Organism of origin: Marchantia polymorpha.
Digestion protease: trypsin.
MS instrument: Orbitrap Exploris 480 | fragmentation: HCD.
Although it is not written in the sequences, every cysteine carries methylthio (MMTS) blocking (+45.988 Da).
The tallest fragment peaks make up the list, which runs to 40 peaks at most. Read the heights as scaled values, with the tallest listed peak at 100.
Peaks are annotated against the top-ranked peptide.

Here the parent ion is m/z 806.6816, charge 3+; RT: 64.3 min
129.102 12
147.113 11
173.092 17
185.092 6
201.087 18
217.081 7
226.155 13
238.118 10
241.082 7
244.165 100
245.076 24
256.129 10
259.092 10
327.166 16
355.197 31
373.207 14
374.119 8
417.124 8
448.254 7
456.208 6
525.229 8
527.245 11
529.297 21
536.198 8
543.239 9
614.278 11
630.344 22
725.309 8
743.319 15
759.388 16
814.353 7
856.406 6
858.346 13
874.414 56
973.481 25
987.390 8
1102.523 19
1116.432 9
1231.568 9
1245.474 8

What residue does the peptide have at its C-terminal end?
K, that is, lysine.

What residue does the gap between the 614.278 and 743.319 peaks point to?
Observed difference: 129.041. Matching residue: glutamate (E). Residue mass: 129.043.

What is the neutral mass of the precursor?
2417.023 Da. Working: subtract the proton mass 1.00728 from the m/z, then multiply by 3.

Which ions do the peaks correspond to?
  129.102 y1-H2O
  147.113 y1
  173.092 a2
  185.092 int(PS)
  201.087 b2
  217.081 int(SE)
  226.155 y2-H2O
  238.118 int(PSA-H2O)
  241.082 int(EE-H2O)
  244.165 y2
  245.076 int(ED)
  256.129 int(PSA)
  259.092 int(EE)
  327.166 int(PSAA)
  355.197 y3-H2O
  373.207 y3
  374.119 int(EDE)
  456.208 b5
  527.245 b6
  529.297 y5
  543.239 int(PSAASE)
  614.278 b7
  630.344 y6
  725.309 b8-H2O
  743.319 b8
  759.388 y7
  814.353 b9
  856.406 y8-H2O
  874.414 y8
  973.481 y9
  1102.523 y10
  1231.568 y11

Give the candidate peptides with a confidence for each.
- AEPSAASEAEDEEEVDETGVEPK (very strong)